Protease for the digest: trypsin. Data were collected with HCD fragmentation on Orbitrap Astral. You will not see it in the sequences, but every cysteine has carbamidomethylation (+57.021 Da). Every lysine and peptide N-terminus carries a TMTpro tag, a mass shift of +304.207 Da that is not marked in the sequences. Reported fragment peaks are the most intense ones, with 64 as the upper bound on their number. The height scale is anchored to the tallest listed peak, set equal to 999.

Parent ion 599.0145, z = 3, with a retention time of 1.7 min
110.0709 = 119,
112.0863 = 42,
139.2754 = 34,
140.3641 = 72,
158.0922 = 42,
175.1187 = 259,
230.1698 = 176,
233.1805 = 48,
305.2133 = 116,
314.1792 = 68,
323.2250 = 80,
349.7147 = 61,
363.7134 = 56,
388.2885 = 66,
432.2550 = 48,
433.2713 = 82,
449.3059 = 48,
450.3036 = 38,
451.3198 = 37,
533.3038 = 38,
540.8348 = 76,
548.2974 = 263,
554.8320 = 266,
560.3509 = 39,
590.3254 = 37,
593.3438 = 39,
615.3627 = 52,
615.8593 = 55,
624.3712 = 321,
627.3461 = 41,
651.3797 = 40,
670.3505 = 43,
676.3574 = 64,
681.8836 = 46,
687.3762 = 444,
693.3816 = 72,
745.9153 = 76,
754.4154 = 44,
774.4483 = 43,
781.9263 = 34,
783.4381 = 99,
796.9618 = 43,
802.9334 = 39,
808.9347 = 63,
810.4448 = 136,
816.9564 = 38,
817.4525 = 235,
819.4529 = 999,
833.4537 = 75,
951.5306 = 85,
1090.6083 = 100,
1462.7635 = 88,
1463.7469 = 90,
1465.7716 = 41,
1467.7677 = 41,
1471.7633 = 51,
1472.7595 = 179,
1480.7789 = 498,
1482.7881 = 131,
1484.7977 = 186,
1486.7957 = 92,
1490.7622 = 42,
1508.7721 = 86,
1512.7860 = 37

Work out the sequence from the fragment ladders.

The precursor appears at m/z 599.0145 with charge 3+; its neutral mass is 1794.022 Da.

The y series is read from the C-terminus and starts from water plus a proton (19.018):
y1 175.1187: +156.1009 = R
y 432.2550: +257.1363 = a gap that could be A + W, or R + T
y 533.3038: +101.0488 = T
y 590.3254: +57.0216 = G
y 687.3762: +97.0508 = P
Last y -> MH+ (whole peptide): 1107.65 = a gap, left open

Start at 1.007 (a proton) and follow the b series from the N-terminus:
b1 433.2713: +432.2640 = Q with the terminal +304.21
b2 548.2974: +115.0261 = D
b3 676.3574: +128.0600 = Q

Between the cleavages of b 676.3574 and y 687.3762, by the precursor mass: 432.30 = K(+304.21)

Combined: QDQKPGT<257.1363>R. These steps give only the mass of each gap.

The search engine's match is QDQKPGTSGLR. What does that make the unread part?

Gap 257.1363 -> SGL (257.138)
The whole peptide comes to 1794.024 Da, against 1794.022 measured.

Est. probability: 99%
Identified fragments:
* 175.1187 = y1
* 432.2550 = y4
* 533.3038 = y5
* 590.3254 = y6
* 687.3762 = y7
* 624.3712 = y9^2
* 681.8836 = y10^2
* 433.2713 = b1
* 548.2974 = b2
* 676.3574 = b3
* 554.8320 = b4^2
* 754.4154 = b9^2
* 158.0922 = y1-NH3
* 670.3505 = y7-NH3
* 615.3627 = y9-H2O^2
* 615.8593 = y9-NH3^2
* 593.3438 = precursor-NH3^3
* 112.0863 = Imm-R-NH3
* 305.2133 = tag ion